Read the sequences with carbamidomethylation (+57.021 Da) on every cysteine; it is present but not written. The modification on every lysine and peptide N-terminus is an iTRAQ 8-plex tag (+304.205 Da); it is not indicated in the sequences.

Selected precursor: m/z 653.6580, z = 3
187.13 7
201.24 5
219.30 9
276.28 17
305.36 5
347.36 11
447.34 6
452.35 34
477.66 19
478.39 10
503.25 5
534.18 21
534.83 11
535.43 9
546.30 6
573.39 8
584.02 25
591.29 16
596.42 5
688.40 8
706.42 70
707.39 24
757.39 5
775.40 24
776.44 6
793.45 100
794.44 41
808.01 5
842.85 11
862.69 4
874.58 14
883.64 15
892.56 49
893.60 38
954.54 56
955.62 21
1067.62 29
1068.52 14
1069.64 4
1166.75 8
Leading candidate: FGSTADALVSDDEATR
ID confidence: 99%
PTMs: only the fixed ones
Calculated monoisotopic mass: 1957.9536 Da
Explained intensity: 78%
Bond coverage: 9 of 15
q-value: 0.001
Precursor neutral mass: 1957.952 Da
Order taken from the database: G2-D6, D12-E13, T15-R16
Ions assigned:
276.28  y2
347.36  y3
591.29  y5
706.42  y6
793.45  y7
892.56  y8
503.25  y9 2+
452.35  b1
883.64  b6
954.54  b7
1067.62  b8
534.18  b8 2+
1166.75  b9
584.02  b9 2+
842.85  b14 2+
573.39  y5-H2O
688.40  y6-H2O
775.40  y7-H2O
707.39  y6 M+1
794.44  y7 M+1
955.62  b7 M+1
1068.52  b8 M+1

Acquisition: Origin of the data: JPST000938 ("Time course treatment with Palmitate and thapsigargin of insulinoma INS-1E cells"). The sample originates from Rattus rattus. Experimental condition: material: INS-1E insulinoma cells; strain: INS-1E. The proteins were cleaved with trypsin. Which instrument and fragmentation? LTQ Orbitrap Velos and CID. Fragments were measured at unit resolution, so match them within 0.5 m/z.